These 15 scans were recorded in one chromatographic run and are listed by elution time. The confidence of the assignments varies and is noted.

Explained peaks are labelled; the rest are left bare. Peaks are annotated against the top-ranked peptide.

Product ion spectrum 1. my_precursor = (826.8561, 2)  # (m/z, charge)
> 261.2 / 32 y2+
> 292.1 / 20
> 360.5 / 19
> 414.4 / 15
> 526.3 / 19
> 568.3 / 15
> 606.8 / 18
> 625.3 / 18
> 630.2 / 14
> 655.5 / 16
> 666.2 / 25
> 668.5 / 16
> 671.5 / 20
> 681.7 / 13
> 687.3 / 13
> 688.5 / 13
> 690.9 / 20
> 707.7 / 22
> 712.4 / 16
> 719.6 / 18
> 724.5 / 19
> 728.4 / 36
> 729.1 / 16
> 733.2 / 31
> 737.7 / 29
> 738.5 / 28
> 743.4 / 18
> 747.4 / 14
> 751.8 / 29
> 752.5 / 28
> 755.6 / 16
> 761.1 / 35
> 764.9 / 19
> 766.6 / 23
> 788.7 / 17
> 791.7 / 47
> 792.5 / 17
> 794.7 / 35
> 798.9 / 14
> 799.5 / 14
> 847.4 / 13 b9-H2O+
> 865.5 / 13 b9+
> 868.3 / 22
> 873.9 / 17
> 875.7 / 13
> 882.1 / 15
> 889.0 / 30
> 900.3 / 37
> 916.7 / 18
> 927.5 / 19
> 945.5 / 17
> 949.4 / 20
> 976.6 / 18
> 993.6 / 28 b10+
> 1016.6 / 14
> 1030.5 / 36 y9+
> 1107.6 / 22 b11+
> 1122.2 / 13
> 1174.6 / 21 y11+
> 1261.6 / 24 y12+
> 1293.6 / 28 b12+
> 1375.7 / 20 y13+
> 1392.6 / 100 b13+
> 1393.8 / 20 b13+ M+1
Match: NYNSGSGGQQNWVQN, probability 99%

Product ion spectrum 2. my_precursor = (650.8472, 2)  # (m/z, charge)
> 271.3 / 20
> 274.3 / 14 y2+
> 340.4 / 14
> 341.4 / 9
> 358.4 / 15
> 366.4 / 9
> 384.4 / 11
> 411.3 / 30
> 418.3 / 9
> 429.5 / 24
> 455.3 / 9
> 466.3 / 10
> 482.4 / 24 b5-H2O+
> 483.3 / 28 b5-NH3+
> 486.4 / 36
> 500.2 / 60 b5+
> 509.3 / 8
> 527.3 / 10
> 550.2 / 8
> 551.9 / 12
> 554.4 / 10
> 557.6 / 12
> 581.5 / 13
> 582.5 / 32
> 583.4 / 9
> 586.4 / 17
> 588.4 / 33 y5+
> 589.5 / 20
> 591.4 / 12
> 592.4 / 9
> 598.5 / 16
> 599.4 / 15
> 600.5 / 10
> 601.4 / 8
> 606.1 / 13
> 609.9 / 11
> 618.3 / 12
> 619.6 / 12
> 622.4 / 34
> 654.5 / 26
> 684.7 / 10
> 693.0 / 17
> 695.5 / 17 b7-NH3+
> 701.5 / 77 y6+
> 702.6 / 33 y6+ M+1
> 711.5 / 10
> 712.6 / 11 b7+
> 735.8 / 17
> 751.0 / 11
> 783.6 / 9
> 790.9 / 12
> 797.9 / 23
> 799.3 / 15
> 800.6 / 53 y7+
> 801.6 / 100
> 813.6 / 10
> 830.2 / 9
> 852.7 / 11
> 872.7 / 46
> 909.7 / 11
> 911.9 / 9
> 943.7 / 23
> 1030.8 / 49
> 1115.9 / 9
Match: ANSNLVLQADVR via the M+1 peak, probability 30% / ANSNLVLQ(deam)ADVR, probability 5%

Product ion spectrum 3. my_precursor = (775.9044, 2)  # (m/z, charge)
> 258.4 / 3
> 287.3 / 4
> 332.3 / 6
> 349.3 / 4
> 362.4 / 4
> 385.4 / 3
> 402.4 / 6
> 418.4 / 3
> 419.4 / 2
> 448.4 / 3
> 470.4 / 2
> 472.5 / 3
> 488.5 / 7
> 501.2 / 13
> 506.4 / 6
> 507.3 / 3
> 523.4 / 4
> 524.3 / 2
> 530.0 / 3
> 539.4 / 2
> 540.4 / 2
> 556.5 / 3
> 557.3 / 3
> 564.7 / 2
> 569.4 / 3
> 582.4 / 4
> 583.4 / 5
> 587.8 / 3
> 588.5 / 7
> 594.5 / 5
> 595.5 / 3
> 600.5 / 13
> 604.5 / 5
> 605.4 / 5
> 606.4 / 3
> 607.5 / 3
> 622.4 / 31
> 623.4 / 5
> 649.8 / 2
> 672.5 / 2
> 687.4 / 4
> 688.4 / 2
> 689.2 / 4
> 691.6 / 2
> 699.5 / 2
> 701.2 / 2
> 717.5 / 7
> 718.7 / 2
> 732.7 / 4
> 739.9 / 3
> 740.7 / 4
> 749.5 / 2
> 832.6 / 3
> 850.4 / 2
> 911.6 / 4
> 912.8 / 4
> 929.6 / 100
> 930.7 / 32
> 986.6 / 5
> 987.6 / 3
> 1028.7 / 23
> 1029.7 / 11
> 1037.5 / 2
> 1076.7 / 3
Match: unidentified

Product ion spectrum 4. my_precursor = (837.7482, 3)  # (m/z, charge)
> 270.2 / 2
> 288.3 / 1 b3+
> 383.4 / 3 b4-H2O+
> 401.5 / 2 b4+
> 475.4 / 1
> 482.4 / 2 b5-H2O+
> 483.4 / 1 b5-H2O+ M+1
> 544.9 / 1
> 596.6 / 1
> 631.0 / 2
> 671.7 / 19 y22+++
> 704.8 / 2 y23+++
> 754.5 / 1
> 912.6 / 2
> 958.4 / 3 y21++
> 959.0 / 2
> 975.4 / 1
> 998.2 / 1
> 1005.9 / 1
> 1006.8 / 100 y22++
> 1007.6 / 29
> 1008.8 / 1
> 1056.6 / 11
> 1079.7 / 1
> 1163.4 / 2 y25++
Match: SVTIVPPSM(ox)GGC(cam)GGVGHAAGLDSGLAK, probability 40% / SVTIVPP(ox)SMGGC(cam)GGVGHAAGLDSGLAK, probability 10% / SVTIVP(ox)PSMGGC(cam)GGVGHAAGLDSGLAK, probability 5%

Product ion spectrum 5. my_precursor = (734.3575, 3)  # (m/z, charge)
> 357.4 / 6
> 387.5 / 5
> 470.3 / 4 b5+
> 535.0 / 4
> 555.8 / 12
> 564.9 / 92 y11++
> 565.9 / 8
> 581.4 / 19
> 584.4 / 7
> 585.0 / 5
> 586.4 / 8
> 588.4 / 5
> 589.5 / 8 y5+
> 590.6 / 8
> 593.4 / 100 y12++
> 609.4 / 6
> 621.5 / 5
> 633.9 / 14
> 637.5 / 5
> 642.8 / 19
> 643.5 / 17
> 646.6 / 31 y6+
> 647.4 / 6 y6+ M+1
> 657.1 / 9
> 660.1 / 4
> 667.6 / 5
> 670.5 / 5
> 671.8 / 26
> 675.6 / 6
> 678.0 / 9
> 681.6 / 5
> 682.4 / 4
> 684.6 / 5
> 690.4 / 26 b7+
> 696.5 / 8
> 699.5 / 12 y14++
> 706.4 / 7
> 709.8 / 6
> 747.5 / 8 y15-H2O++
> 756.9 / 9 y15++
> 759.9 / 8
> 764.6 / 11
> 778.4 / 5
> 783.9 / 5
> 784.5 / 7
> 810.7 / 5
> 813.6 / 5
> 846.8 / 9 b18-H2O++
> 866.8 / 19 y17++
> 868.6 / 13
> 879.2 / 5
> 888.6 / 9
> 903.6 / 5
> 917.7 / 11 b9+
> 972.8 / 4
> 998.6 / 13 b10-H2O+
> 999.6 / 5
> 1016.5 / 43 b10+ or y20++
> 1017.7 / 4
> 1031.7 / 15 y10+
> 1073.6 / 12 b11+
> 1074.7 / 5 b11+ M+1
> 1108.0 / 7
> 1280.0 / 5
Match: GLP(ox)GEGYNIVGPP(ox)GSQGPP(ox)GFR, probability 35%

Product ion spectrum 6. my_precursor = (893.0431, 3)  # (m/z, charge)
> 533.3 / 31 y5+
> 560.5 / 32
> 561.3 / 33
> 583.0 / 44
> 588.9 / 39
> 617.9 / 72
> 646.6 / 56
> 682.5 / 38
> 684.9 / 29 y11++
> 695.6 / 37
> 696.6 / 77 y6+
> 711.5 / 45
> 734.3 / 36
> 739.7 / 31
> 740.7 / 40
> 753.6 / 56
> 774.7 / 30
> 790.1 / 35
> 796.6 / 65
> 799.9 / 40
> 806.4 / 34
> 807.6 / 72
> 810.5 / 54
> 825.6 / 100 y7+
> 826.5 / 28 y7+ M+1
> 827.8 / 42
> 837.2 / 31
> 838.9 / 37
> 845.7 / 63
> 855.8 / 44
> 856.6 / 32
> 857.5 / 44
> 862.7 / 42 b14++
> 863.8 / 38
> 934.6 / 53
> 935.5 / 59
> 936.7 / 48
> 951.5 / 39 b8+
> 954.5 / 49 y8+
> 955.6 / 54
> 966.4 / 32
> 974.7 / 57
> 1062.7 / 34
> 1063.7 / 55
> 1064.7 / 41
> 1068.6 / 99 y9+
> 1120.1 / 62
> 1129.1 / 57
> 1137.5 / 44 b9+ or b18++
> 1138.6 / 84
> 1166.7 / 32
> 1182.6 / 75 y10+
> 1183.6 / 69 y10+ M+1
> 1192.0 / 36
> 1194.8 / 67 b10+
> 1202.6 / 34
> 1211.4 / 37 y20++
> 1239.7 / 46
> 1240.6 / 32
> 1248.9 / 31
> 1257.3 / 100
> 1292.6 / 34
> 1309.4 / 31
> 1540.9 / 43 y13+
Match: QQQAH(cam)DDAWGDWNNEEYEGSLK, probability 15% / QQQAHDD(cam)AWGDWNNEEYEGSLK, probability 10% / QQQAHD(cam)DAWGDWNNEEYEGSLK, probability 5%

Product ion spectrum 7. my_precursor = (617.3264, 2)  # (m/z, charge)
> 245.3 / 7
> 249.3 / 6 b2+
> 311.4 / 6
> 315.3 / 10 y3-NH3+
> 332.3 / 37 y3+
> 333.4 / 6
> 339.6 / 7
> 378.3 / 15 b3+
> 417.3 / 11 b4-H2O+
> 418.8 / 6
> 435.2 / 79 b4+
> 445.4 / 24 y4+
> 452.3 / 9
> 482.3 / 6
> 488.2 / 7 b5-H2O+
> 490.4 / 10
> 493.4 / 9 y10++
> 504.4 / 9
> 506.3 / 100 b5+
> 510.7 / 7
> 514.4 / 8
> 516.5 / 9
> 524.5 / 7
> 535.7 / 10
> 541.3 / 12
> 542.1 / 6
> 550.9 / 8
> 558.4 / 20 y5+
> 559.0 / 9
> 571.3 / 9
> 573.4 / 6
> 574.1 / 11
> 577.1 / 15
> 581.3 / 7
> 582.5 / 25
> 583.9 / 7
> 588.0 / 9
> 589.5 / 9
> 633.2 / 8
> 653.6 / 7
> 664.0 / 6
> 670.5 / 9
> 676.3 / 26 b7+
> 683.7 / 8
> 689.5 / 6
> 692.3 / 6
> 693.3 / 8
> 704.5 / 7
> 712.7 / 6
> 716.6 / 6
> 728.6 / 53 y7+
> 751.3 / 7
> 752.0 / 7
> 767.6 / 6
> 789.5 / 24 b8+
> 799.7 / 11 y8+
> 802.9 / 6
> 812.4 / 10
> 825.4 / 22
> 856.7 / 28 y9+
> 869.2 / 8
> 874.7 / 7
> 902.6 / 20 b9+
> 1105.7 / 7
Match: (fo)-GYEGAIGLIGQK, probability 90%

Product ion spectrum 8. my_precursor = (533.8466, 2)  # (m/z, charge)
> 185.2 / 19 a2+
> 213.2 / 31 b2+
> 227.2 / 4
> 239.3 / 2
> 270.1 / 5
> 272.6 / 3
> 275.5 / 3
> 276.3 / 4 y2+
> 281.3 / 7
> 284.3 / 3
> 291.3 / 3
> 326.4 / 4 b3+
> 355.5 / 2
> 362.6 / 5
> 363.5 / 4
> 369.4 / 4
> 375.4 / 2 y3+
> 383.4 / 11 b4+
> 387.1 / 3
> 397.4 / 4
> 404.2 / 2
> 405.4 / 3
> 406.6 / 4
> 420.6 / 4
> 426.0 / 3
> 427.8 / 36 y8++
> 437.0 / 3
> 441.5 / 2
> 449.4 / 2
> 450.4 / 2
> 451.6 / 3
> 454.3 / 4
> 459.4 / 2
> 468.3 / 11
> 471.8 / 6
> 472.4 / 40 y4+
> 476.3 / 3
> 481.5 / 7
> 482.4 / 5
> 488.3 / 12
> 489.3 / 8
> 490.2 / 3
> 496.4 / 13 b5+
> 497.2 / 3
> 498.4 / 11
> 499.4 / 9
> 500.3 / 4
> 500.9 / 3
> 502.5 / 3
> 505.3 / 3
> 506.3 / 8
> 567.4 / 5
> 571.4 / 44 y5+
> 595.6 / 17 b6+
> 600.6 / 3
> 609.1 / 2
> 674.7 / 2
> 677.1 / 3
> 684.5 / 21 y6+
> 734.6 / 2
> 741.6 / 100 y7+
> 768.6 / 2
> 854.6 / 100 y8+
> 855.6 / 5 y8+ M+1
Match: VLIGLVPVEK, probability 99%

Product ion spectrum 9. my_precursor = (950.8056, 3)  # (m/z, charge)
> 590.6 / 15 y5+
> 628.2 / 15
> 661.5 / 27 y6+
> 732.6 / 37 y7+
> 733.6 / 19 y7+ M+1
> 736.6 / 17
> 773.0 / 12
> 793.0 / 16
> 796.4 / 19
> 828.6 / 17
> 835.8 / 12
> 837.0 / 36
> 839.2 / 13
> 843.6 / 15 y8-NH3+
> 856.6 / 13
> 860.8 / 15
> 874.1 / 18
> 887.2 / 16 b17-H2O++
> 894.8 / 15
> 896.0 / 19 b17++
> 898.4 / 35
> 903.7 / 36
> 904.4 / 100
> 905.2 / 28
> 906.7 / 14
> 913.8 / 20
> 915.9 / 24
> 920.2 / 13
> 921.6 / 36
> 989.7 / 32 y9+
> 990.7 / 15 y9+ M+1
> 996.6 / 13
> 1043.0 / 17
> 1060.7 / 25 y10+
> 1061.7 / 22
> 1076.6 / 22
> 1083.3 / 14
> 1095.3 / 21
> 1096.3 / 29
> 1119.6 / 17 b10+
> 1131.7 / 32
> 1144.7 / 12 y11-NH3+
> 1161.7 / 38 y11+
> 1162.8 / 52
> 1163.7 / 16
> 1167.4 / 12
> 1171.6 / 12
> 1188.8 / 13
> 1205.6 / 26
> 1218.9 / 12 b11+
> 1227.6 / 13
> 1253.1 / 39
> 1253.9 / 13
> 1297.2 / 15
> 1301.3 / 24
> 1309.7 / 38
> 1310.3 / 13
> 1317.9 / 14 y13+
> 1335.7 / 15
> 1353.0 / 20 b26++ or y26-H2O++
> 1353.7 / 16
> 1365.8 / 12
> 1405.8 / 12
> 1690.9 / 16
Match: KGDQILEYN(deam)GVDLSGVTAEQAANEISK, probability 70% / KGDQ(deam)ILEYNGVDLSGVTAEQAANEISK, probability 5%

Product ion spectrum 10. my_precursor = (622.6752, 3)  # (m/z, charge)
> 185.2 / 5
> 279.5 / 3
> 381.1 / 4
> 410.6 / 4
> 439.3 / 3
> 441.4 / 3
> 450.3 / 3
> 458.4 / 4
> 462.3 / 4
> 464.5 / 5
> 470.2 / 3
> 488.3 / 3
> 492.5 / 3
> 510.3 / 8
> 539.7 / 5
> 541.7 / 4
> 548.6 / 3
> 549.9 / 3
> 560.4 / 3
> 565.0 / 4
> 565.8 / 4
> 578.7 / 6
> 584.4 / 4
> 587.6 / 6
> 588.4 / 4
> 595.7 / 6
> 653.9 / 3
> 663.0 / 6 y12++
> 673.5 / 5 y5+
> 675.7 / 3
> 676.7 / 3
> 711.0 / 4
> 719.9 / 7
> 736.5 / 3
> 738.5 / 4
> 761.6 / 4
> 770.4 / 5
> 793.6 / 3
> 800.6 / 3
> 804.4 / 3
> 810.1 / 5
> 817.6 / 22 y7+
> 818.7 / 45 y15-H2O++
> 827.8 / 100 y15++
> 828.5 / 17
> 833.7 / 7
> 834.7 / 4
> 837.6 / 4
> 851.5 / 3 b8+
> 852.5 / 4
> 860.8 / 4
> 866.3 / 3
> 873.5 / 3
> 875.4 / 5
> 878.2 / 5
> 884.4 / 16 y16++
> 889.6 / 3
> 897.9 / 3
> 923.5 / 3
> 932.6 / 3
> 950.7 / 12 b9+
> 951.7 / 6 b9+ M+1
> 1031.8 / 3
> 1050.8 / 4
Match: VIDTLHN(deam)GVVGSWQVLK, probability 85%

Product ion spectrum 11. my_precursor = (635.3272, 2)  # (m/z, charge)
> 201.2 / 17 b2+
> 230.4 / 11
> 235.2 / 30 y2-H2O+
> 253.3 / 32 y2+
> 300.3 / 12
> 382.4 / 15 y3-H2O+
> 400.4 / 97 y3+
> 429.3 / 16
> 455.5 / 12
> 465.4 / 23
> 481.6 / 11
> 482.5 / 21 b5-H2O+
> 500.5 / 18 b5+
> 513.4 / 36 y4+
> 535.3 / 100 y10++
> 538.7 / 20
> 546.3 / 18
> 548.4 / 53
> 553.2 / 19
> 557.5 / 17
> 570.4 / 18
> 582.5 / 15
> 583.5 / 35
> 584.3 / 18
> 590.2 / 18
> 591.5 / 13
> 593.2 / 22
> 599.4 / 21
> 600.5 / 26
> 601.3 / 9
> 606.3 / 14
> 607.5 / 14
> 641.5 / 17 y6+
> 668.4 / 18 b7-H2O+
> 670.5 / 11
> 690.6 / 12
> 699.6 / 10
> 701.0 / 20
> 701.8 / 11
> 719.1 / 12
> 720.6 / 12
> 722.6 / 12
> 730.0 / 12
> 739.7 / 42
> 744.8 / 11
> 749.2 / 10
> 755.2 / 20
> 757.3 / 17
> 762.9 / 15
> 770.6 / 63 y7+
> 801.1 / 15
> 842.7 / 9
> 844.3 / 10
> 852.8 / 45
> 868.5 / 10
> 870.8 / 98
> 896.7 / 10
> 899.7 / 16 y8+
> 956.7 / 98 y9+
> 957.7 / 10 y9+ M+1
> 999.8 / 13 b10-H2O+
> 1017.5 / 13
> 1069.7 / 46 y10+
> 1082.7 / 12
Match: SILGEEGALFPH, probability 99%

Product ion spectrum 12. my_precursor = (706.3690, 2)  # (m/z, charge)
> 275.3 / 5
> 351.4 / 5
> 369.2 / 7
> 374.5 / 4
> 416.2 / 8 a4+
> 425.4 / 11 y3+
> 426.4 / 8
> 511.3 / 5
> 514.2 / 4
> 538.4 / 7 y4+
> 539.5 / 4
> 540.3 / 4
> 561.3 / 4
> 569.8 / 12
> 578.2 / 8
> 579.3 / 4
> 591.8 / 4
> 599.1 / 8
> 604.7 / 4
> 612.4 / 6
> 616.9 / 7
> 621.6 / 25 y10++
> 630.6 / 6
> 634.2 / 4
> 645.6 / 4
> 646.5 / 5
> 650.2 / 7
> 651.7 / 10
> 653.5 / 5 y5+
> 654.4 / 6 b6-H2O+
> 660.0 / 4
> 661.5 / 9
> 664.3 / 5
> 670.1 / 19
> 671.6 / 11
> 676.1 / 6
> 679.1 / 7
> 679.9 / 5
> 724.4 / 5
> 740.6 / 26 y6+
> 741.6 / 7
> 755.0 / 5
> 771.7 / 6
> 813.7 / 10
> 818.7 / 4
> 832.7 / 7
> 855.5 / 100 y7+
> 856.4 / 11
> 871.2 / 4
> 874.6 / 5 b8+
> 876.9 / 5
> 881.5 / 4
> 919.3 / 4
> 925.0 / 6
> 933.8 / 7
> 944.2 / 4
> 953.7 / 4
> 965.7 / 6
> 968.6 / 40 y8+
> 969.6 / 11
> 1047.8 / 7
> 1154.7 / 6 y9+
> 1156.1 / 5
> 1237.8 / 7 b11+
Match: GLSWLDSDLHLR, probability 99%

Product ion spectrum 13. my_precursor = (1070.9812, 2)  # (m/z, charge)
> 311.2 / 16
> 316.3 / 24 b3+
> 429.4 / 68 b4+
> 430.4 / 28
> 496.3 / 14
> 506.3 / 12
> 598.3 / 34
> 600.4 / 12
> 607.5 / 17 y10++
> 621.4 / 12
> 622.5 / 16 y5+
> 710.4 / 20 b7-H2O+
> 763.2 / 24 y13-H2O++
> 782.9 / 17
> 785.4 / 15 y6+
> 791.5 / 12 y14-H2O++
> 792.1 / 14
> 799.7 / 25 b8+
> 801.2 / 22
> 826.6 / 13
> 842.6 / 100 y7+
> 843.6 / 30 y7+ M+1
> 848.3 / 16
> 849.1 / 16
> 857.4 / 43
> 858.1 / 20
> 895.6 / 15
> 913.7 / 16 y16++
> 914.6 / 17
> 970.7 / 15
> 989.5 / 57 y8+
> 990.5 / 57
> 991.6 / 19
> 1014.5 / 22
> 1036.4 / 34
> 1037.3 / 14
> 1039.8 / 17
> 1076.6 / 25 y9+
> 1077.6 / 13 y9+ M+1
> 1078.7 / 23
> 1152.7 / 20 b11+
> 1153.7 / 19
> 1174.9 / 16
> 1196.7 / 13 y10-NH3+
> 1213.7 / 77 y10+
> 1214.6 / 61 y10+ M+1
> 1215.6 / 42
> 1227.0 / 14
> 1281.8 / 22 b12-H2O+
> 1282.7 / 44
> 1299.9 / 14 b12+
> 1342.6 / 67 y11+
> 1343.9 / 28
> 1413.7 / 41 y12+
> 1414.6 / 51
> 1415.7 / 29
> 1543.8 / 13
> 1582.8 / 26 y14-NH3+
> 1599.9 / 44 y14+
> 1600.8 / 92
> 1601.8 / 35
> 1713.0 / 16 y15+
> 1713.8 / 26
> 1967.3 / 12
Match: (fo)-SSLLLGEAEHSFGYC(cam)ETGR, probability 30% / S(fo)SLLLGEAEHSFGYC(cam)ETGR, probability 30% / SS(fo)LLLGEAEHSFGYC(cam)ETGR, probability 30%

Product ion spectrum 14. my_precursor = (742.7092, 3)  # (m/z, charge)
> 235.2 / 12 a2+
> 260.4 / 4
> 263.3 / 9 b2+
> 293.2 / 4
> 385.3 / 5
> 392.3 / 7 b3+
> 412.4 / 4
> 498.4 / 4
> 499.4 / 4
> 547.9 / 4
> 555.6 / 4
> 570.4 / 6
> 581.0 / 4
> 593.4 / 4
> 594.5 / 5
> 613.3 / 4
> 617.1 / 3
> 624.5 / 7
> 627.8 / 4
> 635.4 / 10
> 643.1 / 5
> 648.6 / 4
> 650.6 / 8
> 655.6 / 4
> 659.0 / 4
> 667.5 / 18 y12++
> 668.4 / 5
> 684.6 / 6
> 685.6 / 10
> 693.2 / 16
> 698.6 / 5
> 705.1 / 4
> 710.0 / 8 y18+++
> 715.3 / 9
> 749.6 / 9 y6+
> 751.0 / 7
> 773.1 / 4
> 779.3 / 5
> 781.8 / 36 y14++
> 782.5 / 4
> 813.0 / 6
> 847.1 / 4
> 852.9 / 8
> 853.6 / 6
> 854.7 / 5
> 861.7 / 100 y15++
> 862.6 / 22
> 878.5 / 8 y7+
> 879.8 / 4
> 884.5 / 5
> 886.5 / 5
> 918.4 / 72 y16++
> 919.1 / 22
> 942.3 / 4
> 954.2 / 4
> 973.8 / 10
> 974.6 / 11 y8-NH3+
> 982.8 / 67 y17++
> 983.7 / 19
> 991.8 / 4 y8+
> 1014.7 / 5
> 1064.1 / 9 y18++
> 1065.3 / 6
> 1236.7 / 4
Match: VYEIC(cam)LN(deam)SLAALEDIAM(ox)KR, probability 85%

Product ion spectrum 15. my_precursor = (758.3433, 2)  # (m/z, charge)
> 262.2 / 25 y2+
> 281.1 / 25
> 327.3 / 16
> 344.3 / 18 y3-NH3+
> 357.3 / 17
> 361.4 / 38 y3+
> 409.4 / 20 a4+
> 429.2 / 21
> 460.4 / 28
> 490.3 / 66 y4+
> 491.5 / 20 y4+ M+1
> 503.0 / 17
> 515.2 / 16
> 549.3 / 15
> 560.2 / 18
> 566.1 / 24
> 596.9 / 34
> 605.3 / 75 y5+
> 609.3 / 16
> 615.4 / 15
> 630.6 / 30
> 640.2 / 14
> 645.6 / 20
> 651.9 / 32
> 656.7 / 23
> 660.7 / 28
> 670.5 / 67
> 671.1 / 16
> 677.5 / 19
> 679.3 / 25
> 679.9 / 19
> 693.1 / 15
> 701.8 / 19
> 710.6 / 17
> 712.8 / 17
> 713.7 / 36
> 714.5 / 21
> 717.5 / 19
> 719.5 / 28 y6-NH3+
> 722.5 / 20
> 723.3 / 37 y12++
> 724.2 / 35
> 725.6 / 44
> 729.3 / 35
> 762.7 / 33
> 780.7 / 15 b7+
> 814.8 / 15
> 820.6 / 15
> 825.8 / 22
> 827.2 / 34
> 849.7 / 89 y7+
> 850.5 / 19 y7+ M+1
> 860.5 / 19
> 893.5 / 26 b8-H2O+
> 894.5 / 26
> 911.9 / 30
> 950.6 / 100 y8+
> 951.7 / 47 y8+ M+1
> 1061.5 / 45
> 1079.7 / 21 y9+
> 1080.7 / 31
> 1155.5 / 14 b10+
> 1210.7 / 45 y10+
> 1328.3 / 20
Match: ASFMETLMDEVSR, probability 99%

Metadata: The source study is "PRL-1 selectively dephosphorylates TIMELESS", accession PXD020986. The sample analysed here came from Drosophila melanogaster. tagged TIM or PER with kinases, plus PRL-1 or PRL-1 dsRNA. enzyme=trypsin. Run on LTQ Orbitrap Elite, fragmented with CID. The fragment scans are low resolution (about ±0.5 m/z).